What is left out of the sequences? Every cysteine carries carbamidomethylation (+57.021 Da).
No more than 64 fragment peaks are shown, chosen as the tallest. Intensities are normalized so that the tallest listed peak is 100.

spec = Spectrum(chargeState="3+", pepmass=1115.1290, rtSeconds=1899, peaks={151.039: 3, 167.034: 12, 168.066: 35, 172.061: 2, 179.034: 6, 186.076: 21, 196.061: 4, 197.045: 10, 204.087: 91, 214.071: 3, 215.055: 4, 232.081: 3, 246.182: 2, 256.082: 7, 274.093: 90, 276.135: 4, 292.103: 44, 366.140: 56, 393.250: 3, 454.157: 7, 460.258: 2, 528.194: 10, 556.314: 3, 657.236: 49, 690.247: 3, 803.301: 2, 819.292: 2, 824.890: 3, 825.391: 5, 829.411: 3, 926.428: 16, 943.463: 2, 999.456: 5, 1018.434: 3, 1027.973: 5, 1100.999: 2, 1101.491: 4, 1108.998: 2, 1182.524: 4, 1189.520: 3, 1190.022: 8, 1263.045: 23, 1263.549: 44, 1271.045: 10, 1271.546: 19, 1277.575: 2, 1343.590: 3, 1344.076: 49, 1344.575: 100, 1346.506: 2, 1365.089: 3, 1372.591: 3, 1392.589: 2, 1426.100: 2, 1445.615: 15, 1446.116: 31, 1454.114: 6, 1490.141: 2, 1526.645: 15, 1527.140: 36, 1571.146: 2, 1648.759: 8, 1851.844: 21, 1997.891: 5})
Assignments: nothing assigned
Suggested sequence: unassigned
Neutral mass: 3342.365 Da

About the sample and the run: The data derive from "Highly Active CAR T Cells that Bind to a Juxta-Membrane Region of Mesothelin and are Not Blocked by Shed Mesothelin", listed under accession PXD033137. The origin of the sample is Homo sapiens. Shed MSLN isolated from ascites on an SS1P immunotoxin anti-MSLN affinity column (NHS-Sepharose), eluted at pH 3.0, fractionated, trypsin digested; LC-MS/MS on Orbitrap Fusion. Proteins were digested with trypsin. The mass spectrometer used for acquisition was Orbitrap Fusion.